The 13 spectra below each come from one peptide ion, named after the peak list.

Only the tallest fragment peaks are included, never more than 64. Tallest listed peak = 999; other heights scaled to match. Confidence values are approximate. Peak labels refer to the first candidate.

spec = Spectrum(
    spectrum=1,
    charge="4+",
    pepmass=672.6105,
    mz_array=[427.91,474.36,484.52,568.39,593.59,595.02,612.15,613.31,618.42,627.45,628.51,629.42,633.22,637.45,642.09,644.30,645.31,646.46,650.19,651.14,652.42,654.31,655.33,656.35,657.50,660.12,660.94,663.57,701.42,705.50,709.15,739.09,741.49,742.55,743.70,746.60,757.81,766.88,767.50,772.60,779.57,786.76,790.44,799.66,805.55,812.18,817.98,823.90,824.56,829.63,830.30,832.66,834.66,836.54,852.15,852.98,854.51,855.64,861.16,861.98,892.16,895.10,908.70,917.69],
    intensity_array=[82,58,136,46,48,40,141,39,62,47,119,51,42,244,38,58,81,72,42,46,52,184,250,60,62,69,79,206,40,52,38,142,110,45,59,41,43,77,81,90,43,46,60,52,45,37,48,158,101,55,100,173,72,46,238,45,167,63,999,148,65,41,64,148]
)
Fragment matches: y4 (474.36) | y16^3+ (612.15) | b7 (741.49) | b7 iso1 (742.55) | y14^2+ (832.66) | b8 (854.51) | b8 iso1 (855.64) | y15^2+ (861.16) | y16^2+ (917.69)
Match: SLQDIIAILGMDELSEEDKLTVVR (90%)

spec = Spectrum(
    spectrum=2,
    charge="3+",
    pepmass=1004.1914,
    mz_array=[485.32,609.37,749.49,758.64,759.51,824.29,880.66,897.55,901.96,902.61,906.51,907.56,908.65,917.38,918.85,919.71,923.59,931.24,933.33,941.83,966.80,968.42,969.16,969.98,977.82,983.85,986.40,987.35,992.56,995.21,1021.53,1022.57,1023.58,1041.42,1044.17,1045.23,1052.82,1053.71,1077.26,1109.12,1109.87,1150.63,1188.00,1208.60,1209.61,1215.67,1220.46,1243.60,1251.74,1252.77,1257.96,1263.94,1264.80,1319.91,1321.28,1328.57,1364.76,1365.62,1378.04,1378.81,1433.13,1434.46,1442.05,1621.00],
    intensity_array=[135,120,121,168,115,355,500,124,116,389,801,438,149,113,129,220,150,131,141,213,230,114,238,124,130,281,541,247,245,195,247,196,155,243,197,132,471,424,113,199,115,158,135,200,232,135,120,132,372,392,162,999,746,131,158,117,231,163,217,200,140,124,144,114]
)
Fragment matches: b4 (485.32) | y5 (609.37) | b14-18^2+ (749.49) | b14^2+ (758.64) | b15^2+ (824.29) | b16^2+ (880.66) | y16^2+ (901.96) | y8 (906.51) | y25^3+ (918.85) | b17^2+ (931.24) | y18^2+ (995.21) | y9 (1021.53) | y19^2+ (1052.82) | y20^2+ (1109.12) | y10 (1150.63) | b11 (1208.60) | y11 (1251.74) | y23^2+ (1263.94) | y12 (1364.76) | y12 iso1 (1365.62) | y25^2+ (1378.04) | y26^2+ (1442.05)
Match: KQDLPLVIDADGLHMITEDPSIITGYR (99%)
Protein match: ATP-dependent (S)-NAD(P)H-hydrate dehydratase (A0A8W8LG65); Location: 159-185

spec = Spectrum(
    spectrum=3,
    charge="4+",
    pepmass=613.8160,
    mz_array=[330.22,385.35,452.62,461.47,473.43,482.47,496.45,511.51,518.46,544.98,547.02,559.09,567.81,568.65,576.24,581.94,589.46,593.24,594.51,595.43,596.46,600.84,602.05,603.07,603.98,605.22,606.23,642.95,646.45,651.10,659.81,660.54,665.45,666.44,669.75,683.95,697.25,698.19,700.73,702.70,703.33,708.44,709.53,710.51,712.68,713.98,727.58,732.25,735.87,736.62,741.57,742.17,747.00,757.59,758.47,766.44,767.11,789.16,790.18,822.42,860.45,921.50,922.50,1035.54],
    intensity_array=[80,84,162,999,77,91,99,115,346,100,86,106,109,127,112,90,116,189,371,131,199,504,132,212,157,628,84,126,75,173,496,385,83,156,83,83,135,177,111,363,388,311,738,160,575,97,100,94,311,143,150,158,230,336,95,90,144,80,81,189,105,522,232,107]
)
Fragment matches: b3 (330.22) | y8^2+ (461.47) | b8^2+ (496.45) | y9^2+ (518.46) | b9^2+ (547.02) | y10^2+ (567.81) | b10-18^2+ (594.51) | b11^2+ (659.81) | b6-18 (697.25) | y18^3+ (708.44) | y6 or b12^2+ (709.53) | b13-18^2+ (757.59) | b13^2+ (766.44) | y8 (921.50) | y8 iso1 (922.50) | y9 (1035.54)
Match: DDVFTHLYTLIVNPDNSYVVK (99%)

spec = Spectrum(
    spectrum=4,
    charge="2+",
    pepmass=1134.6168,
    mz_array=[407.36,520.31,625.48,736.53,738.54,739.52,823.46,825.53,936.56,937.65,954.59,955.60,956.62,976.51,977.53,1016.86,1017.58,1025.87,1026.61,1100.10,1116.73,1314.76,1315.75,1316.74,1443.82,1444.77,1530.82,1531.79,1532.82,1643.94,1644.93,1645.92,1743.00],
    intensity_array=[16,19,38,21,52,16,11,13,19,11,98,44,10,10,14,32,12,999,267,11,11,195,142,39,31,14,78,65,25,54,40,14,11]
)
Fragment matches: b6 (625.48) | b7 (738.54) | b7 iso1 (739.52) | b8 (825.53) | b9-18 (936.56) | b9-18 iso1 (937.65) | b9 (954.59) | b9 iso1 (955.60) | y8 (976.51) | y18-18^2+ (1016.86) | y18^2+ (1025.87) | y11 (1314.76) | y11 iso1 (1315.75) | y12 (1443.82) | y12 iso1 (1444.77) | y13 (1530.82) | y13 iso1 (1531.79) | y14 (1643.94) | y14 iso1 (1644.93)
Match: FAPPLVISEPQLNEC[+57.0215]ISIIK (90%)

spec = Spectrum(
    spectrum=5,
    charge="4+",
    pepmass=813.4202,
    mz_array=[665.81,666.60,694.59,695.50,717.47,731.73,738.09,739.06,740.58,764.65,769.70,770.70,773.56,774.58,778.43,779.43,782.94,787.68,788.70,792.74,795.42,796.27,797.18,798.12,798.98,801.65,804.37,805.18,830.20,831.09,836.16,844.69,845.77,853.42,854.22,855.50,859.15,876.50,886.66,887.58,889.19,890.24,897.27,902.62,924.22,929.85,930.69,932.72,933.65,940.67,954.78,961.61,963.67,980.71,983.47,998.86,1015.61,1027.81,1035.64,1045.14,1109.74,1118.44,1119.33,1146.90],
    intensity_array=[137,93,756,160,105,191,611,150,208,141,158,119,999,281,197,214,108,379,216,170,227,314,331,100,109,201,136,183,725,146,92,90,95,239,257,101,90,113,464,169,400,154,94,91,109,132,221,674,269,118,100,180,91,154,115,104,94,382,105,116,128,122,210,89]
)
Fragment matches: y13^2+ (694.59) | y14^2+ (738.09) | y15^2+ (773.56) | b14^2+ (797.18) | y16^2+ (830.20) | y17^2+ (886.66) | b16^2+ (889.19) | b8 (902.62) | b17^2+ (932.72) | y19^2+ (980.71) | y9 (983.47) | b9 (1015.61) | y20^2+ (1045.14)
Match: SVKDLVM[+15.9949]LLFETSLLASGFSLEEPGTHASR (90%)

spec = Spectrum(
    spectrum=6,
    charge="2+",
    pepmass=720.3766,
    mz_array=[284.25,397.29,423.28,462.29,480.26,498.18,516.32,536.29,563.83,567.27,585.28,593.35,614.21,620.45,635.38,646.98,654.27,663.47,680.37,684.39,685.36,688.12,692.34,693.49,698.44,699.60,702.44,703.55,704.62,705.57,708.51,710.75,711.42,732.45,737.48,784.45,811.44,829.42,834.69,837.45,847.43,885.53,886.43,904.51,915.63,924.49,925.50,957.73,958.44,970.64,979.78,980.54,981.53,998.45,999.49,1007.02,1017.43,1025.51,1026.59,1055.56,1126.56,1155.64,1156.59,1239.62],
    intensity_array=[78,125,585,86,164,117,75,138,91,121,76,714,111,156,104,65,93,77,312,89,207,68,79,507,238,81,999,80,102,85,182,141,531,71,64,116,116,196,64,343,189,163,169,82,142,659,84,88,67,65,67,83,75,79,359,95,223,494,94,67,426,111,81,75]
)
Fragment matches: b4-18 (397.29) | y3 (423.28) | b5-18 (498.18) | b5 (516.32) | y4 (536.29) | y10^2+ (563.83) | b6-18 (585.28) | y5 (593.35) | y11^2+ (620.45) | y12-18^2+ (646.98) | b7-18 (698.44) | b7-18 iso1 (699.60) | precursor-18^2+ (711.42) | b8-18 (829.42) | y7 (837.45) | b8 (847.43) | b9-18 (886.43) | b9 (904.51) | y8 (924.49) | y8 iso1 (925.50) | b10-18 (999.49) | b10 (1017.43) | y9 (1025.51) | y9 iso1 (1026.59) | y10 (1126.56) | y11 (1239.62)
Match: EALTTSLMGIFEK (99%)

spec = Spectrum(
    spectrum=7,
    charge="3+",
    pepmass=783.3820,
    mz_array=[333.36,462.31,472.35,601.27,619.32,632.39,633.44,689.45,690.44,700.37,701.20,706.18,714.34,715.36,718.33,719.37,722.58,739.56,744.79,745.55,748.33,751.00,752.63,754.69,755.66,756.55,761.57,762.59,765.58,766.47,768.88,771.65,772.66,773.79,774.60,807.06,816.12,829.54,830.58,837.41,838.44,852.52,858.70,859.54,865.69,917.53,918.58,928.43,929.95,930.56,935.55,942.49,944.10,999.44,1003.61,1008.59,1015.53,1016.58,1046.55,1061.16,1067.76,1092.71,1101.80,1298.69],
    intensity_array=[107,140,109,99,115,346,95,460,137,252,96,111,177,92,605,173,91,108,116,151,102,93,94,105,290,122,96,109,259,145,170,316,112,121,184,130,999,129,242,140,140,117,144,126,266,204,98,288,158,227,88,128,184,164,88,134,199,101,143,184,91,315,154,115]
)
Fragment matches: y3 (333.36) | y4 (462.31) | b5-18 (601.27) | b5 (619.32) | y6 (632.39) | y6 iso1 (633.44) | y7 (689.45) | y7 iso1 (690.44) | b6-18 (700.37) | b6-18 iso1 (701.20) | b6 (718.33) | b6 iso1 (719.37) | b13^2+ (773.79) | y15^2+ (816.12) | b14^2+ (830.58) | y16^2+ (865.69) | y9 (917.53) | y9 iso1 (918.58) | y17^2+ (929.95) | b17^2+ (944.10) | b18-18^2+ (999.44) | b18^2+ (1008.59) | b9 (1015.53) | b9 iso1 (1016.58) | y10 (1046.55) | b20-18^2+ (1092.71) | b20^2+ or y20-17^2+ (1101.80)
Match: ETC[+57.0215]VEVPTVTWEDIGGLESVK (99%)

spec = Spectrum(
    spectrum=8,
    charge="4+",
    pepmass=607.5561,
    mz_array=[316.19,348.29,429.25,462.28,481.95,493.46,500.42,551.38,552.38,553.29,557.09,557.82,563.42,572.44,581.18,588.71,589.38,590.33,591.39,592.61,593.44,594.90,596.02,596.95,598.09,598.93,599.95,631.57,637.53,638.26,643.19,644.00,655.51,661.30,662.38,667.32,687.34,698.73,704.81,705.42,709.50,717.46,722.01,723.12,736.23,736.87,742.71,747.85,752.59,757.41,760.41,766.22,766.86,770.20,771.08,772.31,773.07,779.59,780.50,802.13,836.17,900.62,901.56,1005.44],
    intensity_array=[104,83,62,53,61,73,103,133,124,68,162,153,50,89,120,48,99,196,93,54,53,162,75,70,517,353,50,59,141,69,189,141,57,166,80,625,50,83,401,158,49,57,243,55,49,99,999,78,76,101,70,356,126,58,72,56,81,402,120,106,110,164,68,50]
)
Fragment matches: b3 (316.19) | b4 (429.25) | b5 (500.42) | y16^3+ (557.82) | b11^2+ (572.44) | y19^3+ (667.32) | y20^3+ (704.81) | y14^2+ (722.01) | y21^3+ (742.71) | b7 (757.41) | y22^3+ (766.22) | y15^2+ (779.59) | y16^2+ (836.17) | y17^2+ (900.62)
Match: MALLAQELDGTC[+57.0215]TGEHGIGLGKR (99%)

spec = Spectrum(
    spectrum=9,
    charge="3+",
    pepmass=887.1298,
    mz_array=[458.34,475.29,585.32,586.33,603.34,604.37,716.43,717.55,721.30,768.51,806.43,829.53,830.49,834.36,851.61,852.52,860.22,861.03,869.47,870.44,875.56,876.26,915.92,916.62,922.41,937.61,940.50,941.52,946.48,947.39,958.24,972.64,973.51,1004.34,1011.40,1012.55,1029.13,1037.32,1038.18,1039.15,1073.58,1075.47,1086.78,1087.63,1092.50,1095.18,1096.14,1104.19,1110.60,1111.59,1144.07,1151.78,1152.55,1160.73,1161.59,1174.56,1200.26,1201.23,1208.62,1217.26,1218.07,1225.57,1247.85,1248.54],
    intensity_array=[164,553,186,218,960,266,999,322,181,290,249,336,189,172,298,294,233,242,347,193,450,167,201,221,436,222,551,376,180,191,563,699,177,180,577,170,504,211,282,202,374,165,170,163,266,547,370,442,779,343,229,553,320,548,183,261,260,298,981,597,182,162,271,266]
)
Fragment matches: y4 (475.29) | y5-18 (585.32) | y5-17 (586.33) | y5 (603.34) | y5 iso1 (604.37) | y6 (716.43) | y6 iso1 (717.55) | b7 (768.51) | y7 (829.53) | y7 iso1 (830.49) | b16^2+ or y15-18^2+ (851.61) | b8 (869.47) | b8 iso1 (870.44) | b17^2+ (915.92) | y17-18^2+ (937.61) | b9 (940.50) | b9 iso1 (941.52) | y17^2+ (946.48) | b18^2+ (972.64) | b19^2+ (1029.13) | y9 (1073.58) | y20^2+ (1104.19) | b11 (1110.60) | b11 iso1 (1111.59) | y21^2+ (1160.73) | y10 (1174.56) | y22^2+ (1217.26) | b12 (1225.57)
Match: ILILDEATAAVDMETDELIQNTIK (99%)

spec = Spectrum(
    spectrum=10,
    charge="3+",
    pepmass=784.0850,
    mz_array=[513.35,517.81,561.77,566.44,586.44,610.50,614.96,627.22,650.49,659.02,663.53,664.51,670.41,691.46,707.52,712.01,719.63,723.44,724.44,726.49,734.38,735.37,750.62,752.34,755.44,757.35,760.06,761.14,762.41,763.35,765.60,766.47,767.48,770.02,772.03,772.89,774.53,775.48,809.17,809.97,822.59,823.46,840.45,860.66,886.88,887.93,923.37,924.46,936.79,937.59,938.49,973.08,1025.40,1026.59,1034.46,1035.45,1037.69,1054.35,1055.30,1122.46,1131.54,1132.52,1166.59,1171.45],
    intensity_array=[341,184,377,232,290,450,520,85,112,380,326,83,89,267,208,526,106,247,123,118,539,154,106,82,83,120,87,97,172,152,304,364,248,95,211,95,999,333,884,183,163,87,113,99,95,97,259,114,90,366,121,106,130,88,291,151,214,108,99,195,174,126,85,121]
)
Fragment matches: b9^2+ (513.35) | b10^2+ (561.77) | y11^2+ (566.44) | b11^2+ (610.50) | y12^2+ (614.96) | b12^2+ (659.02) | y13^2+ (663.53) | b13^2+ (707.52) | y14^2+ (712.01) | b6 (734.38) | b6 iso1 (735.37) | y16^2+ (809.17) | y8 (840.45) | y17^2+ (886.88) | y9 or y18^2+ (937.59) | y19^2+ (973.08) | b9 (1025.40) | b9 iso1 (1026.59) | y10 (1034.46) | y10 iso1 (1035.45) | y20^2+ (1037.69) | b10 (1122.46) | y11 (1131.54) | y11 iso1 (1132.52)
Match: FEEATRPPPPPPPPPPPSLTTK (99%)

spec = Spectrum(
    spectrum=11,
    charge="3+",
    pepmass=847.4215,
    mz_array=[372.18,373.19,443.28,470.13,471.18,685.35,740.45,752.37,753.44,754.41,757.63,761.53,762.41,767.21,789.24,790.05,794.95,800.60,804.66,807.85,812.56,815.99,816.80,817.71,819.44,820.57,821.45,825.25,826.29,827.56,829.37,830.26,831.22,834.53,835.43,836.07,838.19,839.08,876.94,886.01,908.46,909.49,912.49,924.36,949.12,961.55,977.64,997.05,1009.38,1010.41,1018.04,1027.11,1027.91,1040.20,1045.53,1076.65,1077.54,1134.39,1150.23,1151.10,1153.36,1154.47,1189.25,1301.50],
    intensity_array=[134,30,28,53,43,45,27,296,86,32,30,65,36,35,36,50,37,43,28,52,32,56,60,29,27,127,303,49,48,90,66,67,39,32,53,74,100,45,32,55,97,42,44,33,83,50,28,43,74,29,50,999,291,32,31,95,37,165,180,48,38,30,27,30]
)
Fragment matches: b3-17 (372.18) | b3-17 iso1 (373.19) | y6 (752.37) | y6 iso1 (753.44) | y8 (908.46) | y8 iso1 (909.49) | y9 (1009.38) | y9 iso1 (1010.41) | y18^2+ (1027.11) | y19^2+ (1076.65) | y20^2+ (1150.23)
Match: QIM[+15.9949]VPEQTDISC[+57.0215]LTGVPEEHIK (90%)

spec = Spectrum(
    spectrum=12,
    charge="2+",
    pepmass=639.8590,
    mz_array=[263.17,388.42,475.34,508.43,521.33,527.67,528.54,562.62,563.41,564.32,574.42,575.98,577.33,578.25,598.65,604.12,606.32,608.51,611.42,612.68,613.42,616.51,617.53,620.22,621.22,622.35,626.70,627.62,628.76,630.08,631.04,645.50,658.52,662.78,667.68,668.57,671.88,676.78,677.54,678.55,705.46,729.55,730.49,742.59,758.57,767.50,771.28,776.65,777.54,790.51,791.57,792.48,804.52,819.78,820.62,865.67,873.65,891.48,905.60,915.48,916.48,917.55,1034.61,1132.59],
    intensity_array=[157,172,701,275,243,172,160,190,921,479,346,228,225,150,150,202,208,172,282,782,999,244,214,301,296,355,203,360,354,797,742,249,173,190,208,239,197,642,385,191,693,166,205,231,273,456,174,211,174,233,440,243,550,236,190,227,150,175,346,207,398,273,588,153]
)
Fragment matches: y3 (388.42) | y4 (475.34) | b4 (521.33) | y5 (574.42) | y6 (645.50) | b6 (705.46) | y7 (758.57) | b7 (804.52) | b8 (891.48) | y8 (905.60) | y9 (1034.61) | b10 (1132.59)
Match: IMEFIAVSQLK (99%)

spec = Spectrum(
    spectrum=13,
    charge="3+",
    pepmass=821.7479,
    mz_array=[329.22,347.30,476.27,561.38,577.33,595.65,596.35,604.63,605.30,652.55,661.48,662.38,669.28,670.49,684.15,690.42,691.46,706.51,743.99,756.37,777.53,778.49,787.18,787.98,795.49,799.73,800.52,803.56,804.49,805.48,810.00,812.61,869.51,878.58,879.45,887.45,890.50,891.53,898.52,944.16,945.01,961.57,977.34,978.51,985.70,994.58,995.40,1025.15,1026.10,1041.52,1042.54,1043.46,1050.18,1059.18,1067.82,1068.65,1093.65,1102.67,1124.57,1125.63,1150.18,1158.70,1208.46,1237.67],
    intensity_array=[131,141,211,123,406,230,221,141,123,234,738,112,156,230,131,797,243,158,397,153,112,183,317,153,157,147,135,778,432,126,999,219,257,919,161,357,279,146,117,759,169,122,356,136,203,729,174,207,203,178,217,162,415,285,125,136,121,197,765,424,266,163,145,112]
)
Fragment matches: b3 or y3-18 (329.22) | y3 (347.30) | y4 (476.27) | b11-18^2+ (561.38) | y5 (577.33) | b13-18^2+ (661.48) | b6 (669.28) | b13^2+ (670.49) | y6 (690.42) | y6 iso1 (691.46) | b14^2+ (743.99) | b7 (756.37) | y14^2+ (777.53) | b15-18^2+ (778.49) | b15^2+ (787.18) | y7 (803.56) | y7 iso1 (804.49) | b17-18^2+ (878.58) | b17^2+ (887.45) | y8 (890.50) | y8 iso1 (891.53) | b18^2+ (944.16) | b19-18^2+ (985.70) | b19^2+ (994.58) | b20-18^2+ (1050.18) | b20^2+ or y20-18^2+ (1059.18) | b21-18^2+ (1093.65) | b21^2+ (1102.67) | y10 (1124.57) | y10 iso1 (1125.63) | b22-18^2+ (1150.18) | y11 (1237.67)
Match: QEAPDQSGPQTSIFSSIITESIK (99%)
Protein match: Uncharacterized protein (A0A8W8IP63); Location: 509-531

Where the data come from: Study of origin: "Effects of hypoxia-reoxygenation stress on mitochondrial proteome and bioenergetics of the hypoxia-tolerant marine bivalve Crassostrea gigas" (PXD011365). Species: Magallana gigas. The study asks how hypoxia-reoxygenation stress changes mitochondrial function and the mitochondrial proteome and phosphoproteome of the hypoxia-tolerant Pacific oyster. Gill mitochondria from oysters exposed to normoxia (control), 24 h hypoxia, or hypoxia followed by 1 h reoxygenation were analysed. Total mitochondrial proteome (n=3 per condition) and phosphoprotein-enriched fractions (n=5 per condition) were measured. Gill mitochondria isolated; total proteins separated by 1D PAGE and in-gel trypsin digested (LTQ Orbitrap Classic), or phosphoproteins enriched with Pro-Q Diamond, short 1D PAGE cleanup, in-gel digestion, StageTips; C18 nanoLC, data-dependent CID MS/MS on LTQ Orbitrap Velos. Enzyme: trypsin. Expect fragment mass errors of up to 0.5 m/z.